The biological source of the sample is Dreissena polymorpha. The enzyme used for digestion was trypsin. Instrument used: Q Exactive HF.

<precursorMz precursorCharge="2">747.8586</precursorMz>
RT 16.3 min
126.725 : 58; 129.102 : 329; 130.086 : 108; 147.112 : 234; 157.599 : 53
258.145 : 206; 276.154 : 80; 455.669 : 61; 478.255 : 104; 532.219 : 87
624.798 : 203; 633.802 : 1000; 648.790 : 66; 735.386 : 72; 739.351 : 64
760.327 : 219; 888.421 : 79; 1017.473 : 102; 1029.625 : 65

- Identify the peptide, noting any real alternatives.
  {"LDMREDKETTEK": 0.99}

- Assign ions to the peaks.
  147.112 (y1) | 276.154 (y2) | 478.255 (y4) | 735.386 (y6) | 633.802 (y10^2) | 760.327 (b6) | 888.421 (b7) | 1017.473 (b8) | 129.102 (y1-H2O) | 130.086 (y1-NH3) | 258.145 (y2-H2O) | 624.798 (y10-H2O^2) | 739.351 (p-NH3^2) | 532.219 (internal-DMRE)